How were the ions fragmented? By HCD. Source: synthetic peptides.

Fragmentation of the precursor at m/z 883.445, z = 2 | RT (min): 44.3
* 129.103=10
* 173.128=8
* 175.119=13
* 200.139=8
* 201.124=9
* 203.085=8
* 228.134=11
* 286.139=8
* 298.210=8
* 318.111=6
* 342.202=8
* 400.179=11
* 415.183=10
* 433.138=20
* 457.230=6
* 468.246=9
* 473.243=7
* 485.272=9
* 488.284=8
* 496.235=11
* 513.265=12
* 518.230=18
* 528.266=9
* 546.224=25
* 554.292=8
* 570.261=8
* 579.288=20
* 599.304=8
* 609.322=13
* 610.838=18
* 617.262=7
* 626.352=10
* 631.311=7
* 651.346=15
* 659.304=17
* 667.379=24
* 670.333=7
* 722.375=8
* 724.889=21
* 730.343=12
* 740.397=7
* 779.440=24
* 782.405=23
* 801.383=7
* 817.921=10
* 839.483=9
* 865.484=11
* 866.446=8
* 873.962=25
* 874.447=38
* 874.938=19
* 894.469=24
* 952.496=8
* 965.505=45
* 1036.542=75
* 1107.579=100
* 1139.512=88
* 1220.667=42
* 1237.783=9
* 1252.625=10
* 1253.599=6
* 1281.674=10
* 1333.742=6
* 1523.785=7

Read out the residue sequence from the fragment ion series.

Neutral precursor mass: 1764.875 Da, from m/z 883.445 at charge 2+.

Reading from the C-terminal end, the y series starts at water plus a proton (19.018):
y1 175.119: +156.101 = R
y(n) 488.284: +313.165 = an unread stretch
y(n) 651.346: +163.062 = Y
y(n) 779.440: +128.094 = K
y(n) 894.469: +115.029 = D
y(n) 965.505: +71.036 = A
y(n) 1036.542: +71.037 = A
y(n) 1107.579: +71.037 = A
y(n) 1220.667: +113.088 = L/I
y(n) 1333.742: +113.075 = L/I
Last y ion to whole peptide (MH+): 432.14 = an unread stretch

b-ion series, N-terminus onward, starting at 1.007 (a proton):
b2 203.085: +202.078 = a mass that would fit A + M, or D + S, or T + T
b3 318.111: +115.026 = D
b4 433.138: +115.027 = D
b5 546.224: +113.086 = L/I
b6 659.304: +113.080 = L/I
b7 730.343: +71.039 = A
b8 801.383: +71.040 = A

That gives [202.078 Da]DDLLAAADKY[313.165 Da]R; these steps do not settle the rest. Mass does not tell L from I, so L stands for either.

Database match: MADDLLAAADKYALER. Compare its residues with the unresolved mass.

- MA: calculated 202.078, observed 202.078
- ALE: calculated 313.164, observed 313.165
Calculated mass 1764.872 Da; observed 1764.875 Da.

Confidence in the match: high
Peak assignments:
175.12 y1
488.28 y4
651.35 y5
779.44 y6
894.47 y7
965.51 y8
1036.54 y9
1107.58 y10
554.29 y10 2+
1220.67 y11
610.84 y11 2+
1333.74 y12
667.38 y12 2+
724.89 y13 2+
782.41 y14 2+
817.92 y15 2+
203.09 b2
318.11 b3
433.14 b4
546.22 b5
659.30 b6
730.34 b7
801.38 b8
518.23 a5
631.31 a6
874.45 parent-H2O 2+
874.94 parent-NH3 2+
298.21 internal-LLA
342.20 internal-DLL
415.18 internal-ADDL
457.23 internal-DDLL